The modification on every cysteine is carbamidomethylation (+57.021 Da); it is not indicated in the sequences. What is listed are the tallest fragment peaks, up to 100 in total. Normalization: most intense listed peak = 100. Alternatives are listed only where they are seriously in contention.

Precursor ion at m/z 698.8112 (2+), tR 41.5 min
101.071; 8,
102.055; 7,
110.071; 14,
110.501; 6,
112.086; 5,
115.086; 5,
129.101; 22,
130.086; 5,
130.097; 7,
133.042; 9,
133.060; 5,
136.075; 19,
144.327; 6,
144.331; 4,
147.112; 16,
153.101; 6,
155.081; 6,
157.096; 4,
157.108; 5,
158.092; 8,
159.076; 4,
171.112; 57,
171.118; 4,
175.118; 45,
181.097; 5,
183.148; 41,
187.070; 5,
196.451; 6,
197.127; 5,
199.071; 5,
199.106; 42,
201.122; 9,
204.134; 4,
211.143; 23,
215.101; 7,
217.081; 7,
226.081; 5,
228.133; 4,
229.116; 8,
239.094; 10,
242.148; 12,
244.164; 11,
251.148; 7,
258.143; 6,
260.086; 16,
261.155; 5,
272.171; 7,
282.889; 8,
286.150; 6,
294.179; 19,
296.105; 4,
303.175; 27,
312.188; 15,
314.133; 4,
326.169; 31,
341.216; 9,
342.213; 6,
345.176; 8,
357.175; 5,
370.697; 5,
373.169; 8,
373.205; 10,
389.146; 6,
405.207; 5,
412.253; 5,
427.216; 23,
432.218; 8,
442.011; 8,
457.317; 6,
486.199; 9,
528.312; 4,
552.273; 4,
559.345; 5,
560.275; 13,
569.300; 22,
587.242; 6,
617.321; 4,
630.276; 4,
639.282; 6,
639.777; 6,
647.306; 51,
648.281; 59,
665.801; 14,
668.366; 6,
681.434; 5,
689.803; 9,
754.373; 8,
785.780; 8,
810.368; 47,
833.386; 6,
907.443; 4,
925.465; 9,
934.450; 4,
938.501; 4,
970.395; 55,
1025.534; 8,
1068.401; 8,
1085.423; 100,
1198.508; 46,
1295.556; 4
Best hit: TPLDCYSQEQR
P(correct): 0.99
PTMs: only the fixed ones
Formula: C57H89N17O22S
Monoisotopic mass: 1395.6089 Da
Matched intensity: 65%
Bond coverage: 10 of 10
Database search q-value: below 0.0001
Source protein: Engulfment and cell motility 3 (ELMO3, A0A671UVL0)
Protein positions: 299-309
Stretches of unproven order: none
Fragment matches:
mz,ion
175.118,y1
303.175,y2
432.218,y3
560.275,y4
647.306,y5
810.368,y6
970.395,y7
1085.423,y8
1198.508,y9
1295.556,y10
648.281,y10 2+
199.106,b2
312.188,b3
427.216,b4
587.242,b5
157.108,y1-H2O
158.092,y1-NH3
286.150,y2-NH3
630.276,y5-NH3
1068.401,y8-NH3
639.282,y10-H2O 2+
181.097,b2-H2O
294.179,b3-H2O
171.112,a2
689.803,p-H2O 2+
183.148,int PL-CO
201.122,int LD-CO
211.143,int PL
229.116,int LD
326.169,int PLD
389.146,int LDC
486.199,int PLDC
101.071,imm. Q
102.055,imm. E
112.086,imm. R-NH3
133.042,imm. C(cam)
136.075,imm. Y

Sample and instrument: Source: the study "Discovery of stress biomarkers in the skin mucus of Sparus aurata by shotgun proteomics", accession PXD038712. The sample was taken from Sparus aurata. Sample details: material: skin mucus; treatment: hypoxia. Proteins were cut into peptides with trypsin. MS instrument: Q Exactive.